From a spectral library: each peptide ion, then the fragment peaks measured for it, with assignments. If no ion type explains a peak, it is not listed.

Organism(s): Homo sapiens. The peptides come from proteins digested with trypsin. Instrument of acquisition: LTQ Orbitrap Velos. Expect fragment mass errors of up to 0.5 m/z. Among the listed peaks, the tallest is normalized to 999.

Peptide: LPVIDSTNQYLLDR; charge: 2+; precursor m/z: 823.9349
290.21/70 "y2"
292.36/45 "b3-H2O"
310.29/235 "b3"
395.32/129 "a4"
403.42/244 "y3"
404.46/43 "y3 isotope"
423.37/100 "b4"
516.32/257 "y4"
517.30/48 "y4 isotope"
538.35/185 "b5"
539.48/67 "b5 isotope"
597.49/38 "a6"
625.42/97 "b6"
679.59/296 "y5"
680.57/68 "y5 isotope"
708.45/79 "b7-H2O"
767.75/508 "y13^2"
790.60/96 "y6-NH3"
921.53/308 "y7"
922.65/175 "y7 isotope"
968.84/89 "b9"
1005.63/69 "y8-NH3"
1022.72/454 "y8"
1023.78/162 "y8 isotope"
1109.71/867 "y9"
1110.71/254 "y9 isotope"
1131.83/129 "b10"
1224.73/999 "y10"
1225.73/567 "y10 isotope"
1244.90/90 "b11"
1245.87/69 "b11 isotope"
1337.82/518 "y11"
1338.90/498 "y11 isotope"
1358.05/23 "b12"
1419.85/31 "y12-NH3"
1420.97/20 "y12-NH3 isotope"
1436.99/264 "y12"
1437.96/135 "y12 isotope"
1473.08/29 "b13"
Probability: 90%